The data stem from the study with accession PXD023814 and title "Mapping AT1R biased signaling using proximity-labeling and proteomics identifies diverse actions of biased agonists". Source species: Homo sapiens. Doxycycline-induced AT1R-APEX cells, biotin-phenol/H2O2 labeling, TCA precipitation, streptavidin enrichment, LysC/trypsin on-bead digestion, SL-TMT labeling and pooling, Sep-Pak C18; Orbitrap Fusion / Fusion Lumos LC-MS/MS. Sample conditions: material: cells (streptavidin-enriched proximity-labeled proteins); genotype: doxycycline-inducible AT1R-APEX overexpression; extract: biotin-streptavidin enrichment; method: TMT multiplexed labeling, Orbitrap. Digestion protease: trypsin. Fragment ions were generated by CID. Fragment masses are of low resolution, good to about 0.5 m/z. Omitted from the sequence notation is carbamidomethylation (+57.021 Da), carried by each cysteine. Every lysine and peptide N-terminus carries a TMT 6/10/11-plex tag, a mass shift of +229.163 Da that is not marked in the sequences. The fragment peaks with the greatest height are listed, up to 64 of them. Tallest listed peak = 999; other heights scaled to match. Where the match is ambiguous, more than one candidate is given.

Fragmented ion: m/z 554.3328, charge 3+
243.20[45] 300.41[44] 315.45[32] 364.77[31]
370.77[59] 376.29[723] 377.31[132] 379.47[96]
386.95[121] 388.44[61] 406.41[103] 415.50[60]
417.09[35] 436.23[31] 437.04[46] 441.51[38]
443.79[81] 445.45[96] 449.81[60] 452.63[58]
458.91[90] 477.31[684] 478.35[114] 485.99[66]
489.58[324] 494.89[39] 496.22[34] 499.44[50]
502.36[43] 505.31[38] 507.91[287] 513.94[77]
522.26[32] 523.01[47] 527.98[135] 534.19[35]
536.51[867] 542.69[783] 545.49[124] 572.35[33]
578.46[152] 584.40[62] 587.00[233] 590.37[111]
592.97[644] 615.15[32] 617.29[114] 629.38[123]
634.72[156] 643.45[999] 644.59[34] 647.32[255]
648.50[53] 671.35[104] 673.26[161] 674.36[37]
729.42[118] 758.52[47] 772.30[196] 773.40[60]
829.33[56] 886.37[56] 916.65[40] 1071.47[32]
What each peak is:
376.29: y1
377.31: y1+i
386.95: b5(2+)
388.44: y5(2+)
443.79: b6(2+)
445.45: y6(2+)
477.31: y2
478.35: y2+i
494.89: y7(2+)
507.91: b7(2+)
536.51: b8(2+)
572.35: y3-18
590.37: y3
592.97: b9(2+)
629.38: y4-18
643.45: b10(2+)
647.32: y4
648.50: y4+i
673.26: b4
674.36: b4+i
772.30: b5
773.40: b5+i
886.37: b6
1071.47: b8
Assignment: NVVMVNQGLTK
Match confidence: firm
Formula: C67[13C]8H131N17[15N]2O20S
Calculated monoisotopic mass: 1659.9748 Da
Precursor error: +1.1 ppm
Explained intensity: 61%
Bonds covered: 7 of 10
Organism: Homo sapiens
Residues the ladder does not order: N1-M4